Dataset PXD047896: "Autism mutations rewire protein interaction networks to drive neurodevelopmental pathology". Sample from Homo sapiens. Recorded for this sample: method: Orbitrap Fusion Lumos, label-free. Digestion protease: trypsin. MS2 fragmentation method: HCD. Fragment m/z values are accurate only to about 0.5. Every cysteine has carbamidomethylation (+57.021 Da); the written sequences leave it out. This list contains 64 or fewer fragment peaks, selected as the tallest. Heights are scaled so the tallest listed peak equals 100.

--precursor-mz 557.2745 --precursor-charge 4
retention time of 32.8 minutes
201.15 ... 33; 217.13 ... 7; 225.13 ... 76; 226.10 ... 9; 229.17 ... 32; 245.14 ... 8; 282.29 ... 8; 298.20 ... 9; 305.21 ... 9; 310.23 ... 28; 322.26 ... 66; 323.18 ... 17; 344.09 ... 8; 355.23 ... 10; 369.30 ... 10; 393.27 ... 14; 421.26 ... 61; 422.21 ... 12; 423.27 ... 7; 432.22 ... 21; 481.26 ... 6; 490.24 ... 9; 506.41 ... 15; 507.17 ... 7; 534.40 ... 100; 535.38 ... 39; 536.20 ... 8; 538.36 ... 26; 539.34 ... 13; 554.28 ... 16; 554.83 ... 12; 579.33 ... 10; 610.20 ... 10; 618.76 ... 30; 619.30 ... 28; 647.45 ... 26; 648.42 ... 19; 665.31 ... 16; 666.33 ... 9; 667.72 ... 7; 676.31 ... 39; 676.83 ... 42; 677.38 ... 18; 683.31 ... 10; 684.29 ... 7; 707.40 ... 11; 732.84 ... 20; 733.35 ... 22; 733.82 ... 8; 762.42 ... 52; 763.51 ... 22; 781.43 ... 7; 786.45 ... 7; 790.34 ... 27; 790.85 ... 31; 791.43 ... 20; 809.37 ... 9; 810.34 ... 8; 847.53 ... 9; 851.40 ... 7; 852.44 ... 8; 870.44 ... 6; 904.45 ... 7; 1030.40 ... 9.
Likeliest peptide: SHPVIIDLDEEDRQQEFR - very strong
Mods: none; Chemical formula: C95H148N28O34; Theoretical neutral mass: 2225.0713 Da; Mass error: -1.1 ppm; Explained intensity: 52%; Source protein: Helicase ARIP4 (RAD54L2, Q9Y4B4); Position in protein: 428-445; Protein's organism: Homo sapiens; Neutral mass: 2225.069 Da; Residues the ladder does not order: S1-H2, P3-V4, E11-R13, Q15-E16, F17-R18
Peak assignments: 534.40 is b5; 225.13 is b2; 322.26 is y2; 421.26 is b4; 762.42 is b7; 535.38 is b5 M+1; 676.31 is y10^2; 790.85 is y12^2; 618.76 is y9^2; 647.45 is b6; 763.51 is b7 M+1; 732.84 is y11^2; 554.28 is y8^2; 506.41 is a5; 393.27 is a4; 422.21 is b4 M+1; 707.40 is y5; 579.33 is y4; 305.21 is y2-NH3 or b3-NH3; 781.43 is y12-H2O^2